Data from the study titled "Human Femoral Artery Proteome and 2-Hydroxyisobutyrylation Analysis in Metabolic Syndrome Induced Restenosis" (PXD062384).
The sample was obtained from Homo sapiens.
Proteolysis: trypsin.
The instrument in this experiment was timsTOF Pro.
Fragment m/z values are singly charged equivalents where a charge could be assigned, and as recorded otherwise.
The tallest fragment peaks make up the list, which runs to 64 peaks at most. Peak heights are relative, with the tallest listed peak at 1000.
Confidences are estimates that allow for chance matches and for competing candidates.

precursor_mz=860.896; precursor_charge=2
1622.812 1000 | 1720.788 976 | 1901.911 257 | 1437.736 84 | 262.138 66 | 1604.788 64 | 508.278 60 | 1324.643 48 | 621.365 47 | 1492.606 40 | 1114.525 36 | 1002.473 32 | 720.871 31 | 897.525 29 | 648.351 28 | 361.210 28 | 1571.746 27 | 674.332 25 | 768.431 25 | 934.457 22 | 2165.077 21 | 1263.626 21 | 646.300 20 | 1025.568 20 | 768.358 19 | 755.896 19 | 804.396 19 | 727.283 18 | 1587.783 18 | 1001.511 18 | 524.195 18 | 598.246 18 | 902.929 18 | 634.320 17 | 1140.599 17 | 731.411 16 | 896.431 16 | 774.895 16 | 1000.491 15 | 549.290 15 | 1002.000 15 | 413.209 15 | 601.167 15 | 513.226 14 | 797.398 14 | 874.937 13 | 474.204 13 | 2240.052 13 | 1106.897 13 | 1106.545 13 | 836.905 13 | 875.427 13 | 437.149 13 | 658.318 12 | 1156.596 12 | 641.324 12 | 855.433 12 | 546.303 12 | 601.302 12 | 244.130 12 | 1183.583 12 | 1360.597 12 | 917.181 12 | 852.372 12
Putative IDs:
  GQLS[+79.9663]DDEKFLFVDK (confidence 0.85)
Modified residues: phosphorylation on S4 | Elemental formula: C74H114N17O28P | Theoretical neutral mass: 1719.7757 Da | Explained intensity: 40% | Backbone bonds with an ion: 8 of 13 | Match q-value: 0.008 | Protein match: Myosin-11 (MYH11, P35749) | Residues: 5-18
Labelled peaks:
1622.812 1000 <none> | 1720.788 976 <precursor> | 1901.911 257 <none> | 1437.736 84 <y12-H3PO4> | 262.138 66 <y2> | 1604.788 64 <none> | 508.278 60 <y4> | 1324.643 48 <y11-H3PO4> | 621.365 47 <y5> | 1492.606 40 <none> | 1114.525 36 <none> | 1002.473 32 <none> | 720.871 31 <none> | 897.525 29 <none> | 648.351 28 <none> | 361.210 28 <y3> | 1571.746 27 <none> | 674.332 25 <none> | 768.431 25 <y6> | 934.457 22 <none> | 2165.077 21 <none> | 1263.626 21 <none> | 646.300 20 <none> | 1025.568 20 <y8> | 768.358 19 <y12(2+)> | 755.896 19 <none> | 804.396 19 <none> | 727.283 18 <none> | 1587.783 18 <none> | 1001.511 18 <none> | 524.195 18 <none> | 598.246 18 <b6-H3PO4> | 902.929 18 <none> | 634.320 17 <none> | 1140.599 17 <y9> | 731.411 16 <none> | 896.431 16 <none> | 774.895 16 <none> | 1000.491 15 <none> | 549.290 15 <none> | 1002.000 15 <none> | 413.209 15 <none> | 601.167 15 <none> | 513.226 14 <none> | 797.398 14 <none> | 874.937 13 <none> | 474.204 13 <none> | 2240.052 13 <none> | 1106.897 13 <none> | 1106.545 13 <none> | 836.905 13 <none> | 875.427 13 <none> | 437.149 13 <none> | 658.318 12 <none> | 1156.596 12 <none> | 641.324 12 <none> | 855.433 12 <none> | 546.303 12 <none> | 601.302 12 <none> | 244.130 12 <y2-H2O> | 1183.583 12 <none> | 1360.597 12 <b11> | 917.181 12 <none> | 852.372 12 <none>